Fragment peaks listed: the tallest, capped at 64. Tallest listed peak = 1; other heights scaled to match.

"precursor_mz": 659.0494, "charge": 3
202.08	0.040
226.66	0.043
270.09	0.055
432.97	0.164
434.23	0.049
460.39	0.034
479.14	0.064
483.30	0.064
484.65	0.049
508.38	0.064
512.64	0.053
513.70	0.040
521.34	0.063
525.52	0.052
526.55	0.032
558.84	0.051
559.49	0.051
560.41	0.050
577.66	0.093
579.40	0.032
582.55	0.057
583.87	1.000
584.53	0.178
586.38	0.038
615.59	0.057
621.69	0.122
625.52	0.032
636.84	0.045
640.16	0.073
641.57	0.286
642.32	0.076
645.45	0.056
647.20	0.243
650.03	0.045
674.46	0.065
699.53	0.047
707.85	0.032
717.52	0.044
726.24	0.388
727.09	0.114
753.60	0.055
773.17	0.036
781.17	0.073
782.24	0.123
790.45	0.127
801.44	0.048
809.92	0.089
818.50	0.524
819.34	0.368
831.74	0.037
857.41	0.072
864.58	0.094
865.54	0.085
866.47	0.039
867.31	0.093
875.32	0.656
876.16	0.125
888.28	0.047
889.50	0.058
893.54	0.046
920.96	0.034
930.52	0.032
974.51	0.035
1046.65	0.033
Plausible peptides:
#1 LLIGQN(deam)GILSTPAASHIIR (90%)
Modified residues: deamidation on N6
Chemical formula: C88H151N25O26
Precursor error: +0.1 ppm
Bond coverage: 7 of 18
Peaks accounted for:
y5 625.52
y8 864.58
y8++ 432.97
y9++ 483.30
y14++ 726.24
y16++ 818.50
y17++ 875.32
y18+++ 621.69
b5 525.52
y16-NH3++ or y16-H2O++ 809.92

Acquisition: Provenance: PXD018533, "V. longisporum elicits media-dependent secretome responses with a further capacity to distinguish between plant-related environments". Origin (species): Verticillium longisporum. Conditions of this sample: strain: Vl43; material: culture supernatant (exoproteome); medium: simulated xylem medium; time: 4 days in test medium after 4 days pre-culture. Digestion protease: trypsin. Precursors were fragmented using CID; instrument: LTQ Orbitrap Velos. Low-resolution MS/MS; allow 0.5 m/z on fragment masses.